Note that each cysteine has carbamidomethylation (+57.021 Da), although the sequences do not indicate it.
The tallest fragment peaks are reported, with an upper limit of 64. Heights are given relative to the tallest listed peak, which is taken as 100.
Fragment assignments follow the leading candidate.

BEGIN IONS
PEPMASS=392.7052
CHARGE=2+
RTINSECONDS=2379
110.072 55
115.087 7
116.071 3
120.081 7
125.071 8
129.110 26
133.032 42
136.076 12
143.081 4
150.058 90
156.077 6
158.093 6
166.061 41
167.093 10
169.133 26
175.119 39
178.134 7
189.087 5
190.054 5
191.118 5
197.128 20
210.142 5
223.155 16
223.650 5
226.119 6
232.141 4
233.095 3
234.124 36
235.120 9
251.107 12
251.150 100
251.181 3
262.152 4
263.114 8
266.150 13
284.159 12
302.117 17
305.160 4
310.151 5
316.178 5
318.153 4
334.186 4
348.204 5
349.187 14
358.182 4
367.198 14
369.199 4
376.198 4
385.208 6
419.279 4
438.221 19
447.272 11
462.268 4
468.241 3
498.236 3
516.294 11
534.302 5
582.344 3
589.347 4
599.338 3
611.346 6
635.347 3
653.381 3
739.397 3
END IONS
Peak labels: 110.072: immonium H; 150.058: y1; 223.155: a2; 233.095: y2-H2O; 251.107: y2; 251.150: b2; 266.150: int(PVS-H2O); 284.159: int(PVS); 334.186: int(HPV); 348.204: b3; 385.208: int(PVST); 419.279: a4; 447.272: b4; 516.294: b5-H2O; 534.302: b5; 635.347: b6
Candidates, best first:
- IHPVSTM - 0.95
Mods: none
Calculated monoisotopic mass: 783.3949 Da
Precursor error: +1.2 ppm
Cleavages seen: 5 of 6
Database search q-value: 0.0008
Species: Homo sapiens
Neutral mass: 783.396 Da
Cleavage: one end was not made by the enzyme

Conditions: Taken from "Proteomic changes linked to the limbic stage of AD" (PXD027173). Material from Homo sapiens was analysed. Recorded for this sample: material: brain tissue, entorhinal cortex; clinical group: Alzheimer's disease (Braak stage III-IV); extract: NAS-d3 chemical acetylation, unenriched peptides (global proteome and acetylome). Cleaved with trypsin. Precursors were fragmented using HCD; instrument: Q Exactive HF.